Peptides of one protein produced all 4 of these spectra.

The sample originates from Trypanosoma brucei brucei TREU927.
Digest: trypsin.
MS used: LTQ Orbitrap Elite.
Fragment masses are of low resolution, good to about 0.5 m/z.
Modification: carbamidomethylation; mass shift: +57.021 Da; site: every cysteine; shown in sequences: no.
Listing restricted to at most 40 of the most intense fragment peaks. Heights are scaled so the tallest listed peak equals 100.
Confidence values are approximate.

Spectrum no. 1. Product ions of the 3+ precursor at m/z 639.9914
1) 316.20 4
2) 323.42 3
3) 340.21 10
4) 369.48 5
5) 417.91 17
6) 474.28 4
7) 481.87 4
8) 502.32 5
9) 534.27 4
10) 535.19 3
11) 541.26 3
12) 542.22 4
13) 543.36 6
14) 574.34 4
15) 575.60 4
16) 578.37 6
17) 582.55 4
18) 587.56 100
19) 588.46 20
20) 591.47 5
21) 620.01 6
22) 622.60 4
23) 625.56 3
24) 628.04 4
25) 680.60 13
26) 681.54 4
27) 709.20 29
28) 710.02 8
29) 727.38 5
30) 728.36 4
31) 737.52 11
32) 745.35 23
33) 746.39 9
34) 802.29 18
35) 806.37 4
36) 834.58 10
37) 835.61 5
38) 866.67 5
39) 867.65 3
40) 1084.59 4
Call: ADEWGWPNKPPPPTGLR
Est. probability: 99%
Next best: none
Fragment matches: 316.20 = b3; 369.48 = y7^2; 417.91 = y8^2; 474.28 = a4; 481.87 = y9^2; 502.32 = b4; 541.26 = b5-H2O; 543.36 = y5; 587.56 = y11^2; 591.47 = b10^2; 680.60 = y12^2; 709.20 = y13^2; 727.38 = b6-H2O; 737.52 = y7; 745.35 = b6; 746.39 = b6 13C; 802.29 = y14^2; 834.58 = y8; 835.61 = y8 13C; 866.67 = y15^2; 1084.59 = b9

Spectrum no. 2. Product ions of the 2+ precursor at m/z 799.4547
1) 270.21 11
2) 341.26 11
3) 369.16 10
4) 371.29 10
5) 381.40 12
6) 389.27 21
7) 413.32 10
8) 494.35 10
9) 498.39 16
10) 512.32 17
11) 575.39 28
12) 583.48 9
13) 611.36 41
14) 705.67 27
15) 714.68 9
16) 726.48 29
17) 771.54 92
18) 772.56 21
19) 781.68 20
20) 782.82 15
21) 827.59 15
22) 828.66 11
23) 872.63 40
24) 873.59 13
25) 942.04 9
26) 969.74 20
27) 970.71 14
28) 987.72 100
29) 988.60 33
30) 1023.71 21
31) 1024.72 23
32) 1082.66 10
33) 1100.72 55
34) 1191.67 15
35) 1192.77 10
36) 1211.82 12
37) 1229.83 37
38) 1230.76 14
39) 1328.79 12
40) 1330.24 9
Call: VAVVELDTPVSVELK
Est. probability: 99%
Next best: none
Fragment matches: 270.21 = b3; 341.26 = a4; 371.29 = y3-H2O; 389.27 = y3; 494.35 = y9^2; 498.39 = b5; 575.39 = y5; 583.48 = a6; 611.36 = b6; 705.67 = y13-H2O^2; 714.68 = y13^2; 726.48 = b7; 771.54 = y7; 772.56 = y7 13C; 827.59 = b8; 872.63 = y8; 873.59 = y8 13C; 987.72 = y9; 988.60 = y9 13C; 1023.71 = b10; 1082.66 = y10-H2O or a11; 1100.72 = y10; 1191.67 = b12-H2O; 1192.77 = b12-H2O 13C; 1211.82 = y11-H2O; 1229.83 = y11; 1230.76 = y11 13C; 1328.79 = y12

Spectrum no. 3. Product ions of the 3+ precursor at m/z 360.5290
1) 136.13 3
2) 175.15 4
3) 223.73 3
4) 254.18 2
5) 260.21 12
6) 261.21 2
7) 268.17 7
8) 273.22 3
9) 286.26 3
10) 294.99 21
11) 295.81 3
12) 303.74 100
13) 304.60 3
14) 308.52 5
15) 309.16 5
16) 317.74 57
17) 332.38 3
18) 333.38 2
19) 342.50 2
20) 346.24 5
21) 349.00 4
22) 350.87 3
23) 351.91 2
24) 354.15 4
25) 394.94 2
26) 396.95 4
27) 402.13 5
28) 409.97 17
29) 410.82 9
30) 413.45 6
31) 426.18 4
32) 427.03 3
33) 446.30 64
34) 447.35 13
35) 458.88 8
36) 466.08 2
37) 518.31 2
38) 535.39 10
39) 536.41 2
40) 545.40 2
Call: YKNEVGEIK
Est. probability: 99%
Next best: none
Fragment matches: 260.21 = y2; 273.22 = y5^2; 317.74 = b5^2; 446.30 = y4; 447.35 = y4 13C; 535.39 = b4; 536.41 = b4 13C; 545.40 = y5

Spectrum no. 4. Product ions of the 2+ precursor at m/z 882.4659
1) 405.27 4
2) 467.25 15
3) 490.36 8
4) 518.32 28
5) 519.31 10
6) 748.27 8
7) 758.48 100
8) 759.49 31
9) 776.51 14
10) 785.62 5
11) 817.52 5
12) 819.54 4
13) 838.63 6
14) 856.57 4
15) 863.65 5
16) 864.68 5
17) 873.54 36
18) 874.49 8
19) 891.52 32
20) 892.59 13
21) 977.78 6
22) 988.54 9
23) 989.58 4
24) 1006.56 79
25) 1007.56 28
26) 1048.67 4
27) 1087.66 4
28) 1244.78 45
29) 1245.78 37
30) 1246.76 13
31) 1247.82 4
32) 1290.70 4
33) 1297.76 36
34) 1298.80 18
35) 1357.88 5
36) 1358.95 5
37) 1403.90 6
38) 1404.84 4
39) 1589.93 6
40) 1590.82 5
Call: FYRPLVDDGINLWR
Est. probability: 99%
Next best: none
Fragment matches: 467.25 = b3; 758.48 = y6; 759.49 = y6 13C; 776.51 = b6; 856.57 = y7-NH3; 891.52 = b7; 892.59 = b7 13C; 988.54 = y8; 1006.56 = b8; 1007.56 = b8 13C; 1087.66 = y9; 1290.70 = b11; 1297.76 = y11; 1298.80 = y11 13C; 1403.90 = b12; 1404.84 = b12 13C; 1589.93 = b13; 1590.82 = b13 13C

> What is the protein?
Large ribosomal subunit protein uL23m (Tb11.03.0260, Q387G3).

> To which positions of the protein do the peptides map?
FYRPLVDDGINLWR (42-55), ADEWGWPNKPPPPTGLR (109-125), YKNEVGEIK (198-206), VAVVELDTPVSVELK (213-227).

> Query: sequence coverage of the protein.
The coverage comes to 55 of 246 residues, or 22%.